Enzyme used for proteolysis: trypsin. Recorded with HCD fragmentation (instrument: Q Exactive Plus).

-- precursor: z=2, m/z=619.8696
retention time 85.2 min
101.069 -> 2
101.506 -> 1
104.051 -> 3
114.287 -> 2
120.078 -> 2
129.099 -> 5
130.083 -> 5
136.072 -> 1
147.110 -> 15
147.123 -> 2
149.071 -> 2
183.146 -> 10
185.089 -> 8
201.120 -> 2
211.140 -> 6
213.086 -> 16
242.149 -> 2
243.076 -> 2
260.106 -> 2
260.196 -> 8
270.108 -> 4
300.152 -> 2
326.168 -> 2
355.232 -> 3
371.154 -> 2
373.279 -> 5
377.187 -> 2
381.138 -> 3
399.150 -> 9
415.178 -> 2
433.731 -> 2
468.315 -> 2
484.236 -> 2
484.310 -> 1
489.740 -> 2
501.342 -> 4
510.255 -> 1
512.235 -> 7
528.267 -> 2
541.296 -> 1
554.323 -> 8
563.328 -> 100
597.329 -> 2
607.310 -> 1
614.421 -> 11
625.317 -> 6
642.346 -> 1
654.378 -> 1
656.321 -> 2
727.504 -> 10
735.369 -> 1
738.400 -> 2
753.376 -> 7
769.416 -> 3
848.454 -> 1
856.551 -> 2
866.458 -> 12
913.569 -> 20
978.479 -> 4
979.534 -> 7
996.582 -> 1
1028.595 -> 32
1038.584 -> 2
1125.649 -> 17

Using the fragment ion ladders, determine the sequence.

The precursor sits at m/z 619.8696 with charge 2+, so the neutral mass is 1237.725 Da.

The y ions, taken from the C-terminus, build up from water plus a proton (19.018):
y2 260.196: +241.178 = a gap, perhaps K + L/I
y3 373.279: +113.083 = L/I
y4 501.342: +128.063 = Q
y5 614.421: +113.079 = L/I
y6 727.504: +113.083 = L/I
y7 856.551: +129.047 = E
y8 913.569: +57.018 = G
y9 1028.595: +115.026 = D
y10 1125.649: +97.054 = P
Final y -> MH+: 113.08 = L/I

b ions: N-terminus first, starting mass one proton (1.007):
b2 211.140: +210.133 = a gap, perhaps L/I + P
b3 326.168: +115.028 = D
b(n) 512.235: +186.067 = a gap, perhaps W, or A + D, or E + G
b(n) 625.317: +113.082 = L/I
b(n) 738.400: +113.083 = L/I
b(n) 866.458: +128.058 = Q
b(n) 979.534: +113.076 = L/I
From: last b ion; to: whole peptide (MH+ - H2O); difference: 241.19 = a gap, perhaps K + L/I

These singly charged ions give only part of the sequence: LPDGELLQL<241.178>. Any L could be I.

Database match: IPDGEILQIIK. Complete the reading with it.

241.178 Da is IK, whose residues add up to 241.179.
Its calculated mass is 1237.728 Da, and the precursor gives 1237.725.

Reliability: 99%
Ions assigned:
m/z 260.20: y2
m/z 373.28: y3
m/z 501.34: y4
m/z 614.42: y5
m/z 727.50: y6
m/z 856.55: y7
m/z 913.57: y8
m/z 1028.60: y9
m/z 1125.65: y10
m/z 563.33: y10 2+
m/z 211.14: b2
m/z 326.17: b3
m/z 512.24: b5
m/z 625.32: b6
m/z 738.40: b7
m/z 866.46: b8
m/z 979.53: b9
m/z 484.31: y4-NH3
m/z 554.32: y10-H2O 2+
m/z 607.31: b6-H2O
m/z 848.45: b8-H2O
m/z 183.15: a2
m/z 484.24: a5
m/z 213.09: internal PD
m/z 242.15: internal LQ
m/z 270.11: internal PDG
m/z 300.15: internal GEI
m/z 355.23: internal ILQ
m/z 399.15: internal PDGE
m/z 415.18: internal DGEI
m/z 468.32: internal ILQI